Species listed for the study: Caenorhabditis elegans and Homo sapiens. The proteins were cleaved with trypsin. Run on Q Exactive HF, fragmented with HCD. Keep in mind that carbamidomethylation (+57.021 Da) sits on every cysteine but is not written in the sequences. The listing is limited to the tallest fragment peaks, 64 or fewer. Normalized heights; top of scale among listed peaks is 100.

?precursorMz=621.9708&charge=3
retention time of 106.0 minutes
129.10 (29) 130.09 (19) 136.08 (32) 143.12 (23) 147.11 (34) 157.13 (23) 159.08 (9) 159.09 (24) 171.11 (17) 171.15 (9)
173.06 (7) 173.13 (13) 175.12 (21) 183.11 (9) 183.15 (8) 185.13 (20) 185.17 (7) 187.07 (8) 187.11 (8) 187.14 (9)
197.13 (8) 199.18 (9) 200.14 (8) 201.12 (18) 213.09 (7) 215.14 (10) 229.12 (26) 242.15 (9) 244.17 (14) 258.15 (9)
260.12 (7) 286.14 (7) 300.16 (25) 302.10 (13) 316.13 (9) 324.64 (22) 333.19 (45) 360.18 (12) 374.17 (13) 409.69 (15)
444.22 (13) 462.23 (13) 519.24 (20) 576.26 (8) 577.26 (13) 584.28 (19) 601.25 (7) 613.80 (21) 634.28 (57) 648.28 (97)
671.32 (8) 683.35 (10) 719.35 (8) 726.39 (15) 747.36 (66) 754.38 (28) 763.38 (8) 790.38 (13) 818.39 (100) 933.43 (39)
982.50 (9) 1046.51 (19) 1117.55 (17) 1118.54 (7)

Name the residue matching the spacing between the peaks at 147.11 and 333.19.
The gap comes to 186.08. The residue that fits is tryptophan (W), residue mass 186.08.

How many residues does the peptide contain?
Length: 16 residues.

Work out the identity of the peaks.
129.10  y1-H2O
130.09  y1-NH3
143.12  internal VA-CO
147.11  y1
157.13  internal AI-CO
159.08  internal DA-CO
159.09  immonium W
171.11  internal VA
173.06  internal GD
185.13  internal AI
187.07  internal DA
201.12  internal EV-CO
229.12  internal EV
242.15  internal ALG
260.12  b4++
286.14  internal LGD
300.16  internal EVA
302.10  internal GDE
316.13  b5-NH3++
324.64  b5++
333.19  y2
374.17  b6++
409.69  b7++
444.22  y3-H2O
462.23  y3
519.24  b4
577.26  y4
584.28  b5-CH4SO
634.28  y5
648.28  b5
683.35  b6-CH4SO
754.38  b7-CH4SO
790.38  a7
818.39  b7
933.43  y8
982.50  b9-CH4SO

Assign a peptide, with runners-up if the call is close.
RM[Oxidation]SQEVAIDALGDEWK
Reliability: almost certain

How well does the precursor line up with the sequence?
The calculated m/z equals 621.9684; accordingly, the error equals +3.9 ppm.